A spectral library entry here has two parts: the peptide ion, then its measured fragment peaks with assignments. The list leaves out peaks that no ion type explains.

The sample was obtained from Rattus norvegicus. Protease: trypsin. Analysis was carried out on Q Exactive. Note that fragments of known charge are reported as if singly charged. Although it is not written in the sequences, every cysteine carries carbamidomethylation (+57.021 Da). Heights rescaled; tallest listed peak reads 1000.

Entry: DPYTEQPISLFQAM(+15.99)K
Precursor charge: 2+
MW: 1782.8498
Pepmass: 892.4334
n	mz	intensity	annotation
1	129.102	253	y1-H2O
2	136.075	1000	imm. Y
3	147.112	222	y1
4	185.092	332	a2
5	201.124	74	int. IS
6	213.086	490	b2
7	230.150	70	y2-CH4SO
8	231.096	112	int. TE
9	233.128	172	int. PY-CO
10	261.123	135	int. PY
11	276.135	126	y2-H2O
12	294.147	177	y2
13	314.206	136	int. ISL
14	358.138	127	b3-H2O
15	365.186	150	y3
16	376.149	384	b3
17	429.244	97	y4-CH4SO
18	459.185	327	b4-H2O
19	477.196	303	b4
20	493.245	106	y4
21	576.310	150	y5-CH4SO
22	588.230	188	b5-H2O
23	606.240	108	b5
24	686.380	109	int. PISLFQ
25	689.394	84	y6-CH4SO
26	734.289	107	b6
27	753.393	83	y6
28	986.565	815	y9-CH4SO
29	1050.564	475	y9
//
Estimated confidence: 99%

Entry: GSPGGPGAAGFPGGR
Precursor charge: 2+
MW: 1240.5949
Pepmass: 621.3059
n	mz	intensity	annotation
1	120.080	554	imm. F
2	175.119	719	y1
3	212.102	773	int. PGG
4	366.178	281	int. PGGPG
5	369.188	336	y4-NH3
6	386.214	739	y4
7	437.210	298	int. PGGPGA
8	443.729	373	y10++
9	549.274	562	y13++
10	590.299	855	y6
11	661.340	1000	y7
12	732.378	368	y8
13	789.397	419	y9
14	886.443	697	y10
15	943.468	370	y11
16	1000.497	616	y12
//
Estimated confidence: 99%

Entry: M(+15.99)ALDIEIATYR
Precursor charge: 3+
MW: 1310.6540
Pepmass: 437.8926
n	mz	intensity	annotation
1	102.055	495	imm. E
2	112.087	47	imm. R-NH3
3	136.075	198	imm. Y
4	158.092	111	y1-NH3
5	175.118	614	y1
6	191.084	213	a2
7	219.079	325	b2
8	300.157	50	int. ALD
9	321.154	169	y2-NH3
10	332.163	250	b3
11	338.180	217	y2
12	383.192	90	b4-CH4SO
13	447.190	510	b4
14	492.255	144	y4-H2O
15	510.265	1000	y4
16	560.273	128	b5
17	605.334	68	y5-H2O
18	623.351	406	y5
19	625.322	59	b6-CH4SO
20	689.312	126	b6
21	752.393	52	y6
//
Estimated confidence: 99%

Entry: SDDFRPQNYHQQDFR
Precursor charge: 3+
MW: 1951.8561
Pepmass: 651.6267
n	mz	intensity	annotation
1	136.075	273	imm. Y
2	158.092	53	y1-NH3
3	175.071	96	a2
4	175.119	305	y1
5	203.067	104	b2
6	226.118	84	int. PQ
7	278.113	54	int. NY
8	318.092	99	b3
9	322.187	1000	y2
10	340.162	52	int. PQN
11	415.699	54	y6++
12	509.210	75	int. HQQD
13	565.273	144	y4
14	621.263	77	b5
15	630.776	60	b10++
16	666.814	64	y10++
17	693.326	399	y5
18	818.386	74	y12++
19	830.386	158	y6
20	933.437	184	y14++
21	960.413	355	b8
22	993.440	66	y7
23	1123.485	150	b9
24	1260.556	58	b10
25	1314.598	123	y10-H2O
//
Estimated confidence: 99%